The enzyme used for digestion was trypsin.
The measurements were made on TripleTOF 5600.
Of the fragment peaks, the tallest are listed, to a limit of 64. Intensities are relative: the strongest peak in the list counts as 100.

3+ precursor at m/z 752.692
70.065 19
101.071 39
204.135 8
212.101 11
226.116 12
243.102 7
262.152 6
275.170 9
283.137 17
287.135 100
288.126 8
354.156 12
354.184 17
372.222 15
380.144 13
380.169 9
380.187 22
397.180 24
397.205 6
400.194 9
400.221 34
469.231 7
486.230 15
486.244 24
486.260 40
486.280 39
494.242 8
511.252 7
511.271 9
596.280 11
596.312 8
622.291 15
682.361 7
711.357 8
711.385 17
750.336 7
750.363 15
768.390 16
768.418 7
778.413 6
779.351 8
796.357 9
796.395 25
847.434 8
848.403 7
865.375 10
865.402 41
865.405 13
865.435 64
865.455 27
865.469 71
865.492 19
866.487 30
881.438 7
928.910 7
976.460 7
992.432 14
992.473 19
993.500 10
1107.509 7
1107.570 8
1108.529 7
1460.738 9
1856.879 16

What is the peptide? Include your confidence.
  TGQLPGGANPQQGGQPGPQPNAGK - 99%

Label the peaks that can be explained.
y2 at 204.135, y3 at 275.170, y5 at 486.260, y7 at 711.385, y8 at 768.390, y9 at 865.455, y10 at 993.500, y12 at 1107.570, y15 at 1460.738, y20 at 1856.879, b3 at 287.135, b4 at 400.221, b8 at 682.361, b9 at 796.395, y5-NH3 at 469.231, y9-NH3 at 848.403, y10-NH3 at 976.460, b9-H2O at 778.413, b9-NH3 at 779.351, a4 at 372.222, internal PGG at 212.101, internal ANP at 283.137, internal PQQ at 354.184, internal QPGP at 380.187, internal PGGAN at 397.180, internal PGGANP at 494.242, internal PQQGGQ at 596.280, P immonium at 70.065, Q immonium at 101.071

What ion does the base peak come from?
The signal at m/z 287.135 corresponds to b3, namely the first 3 residues (TGQ), charge 1+.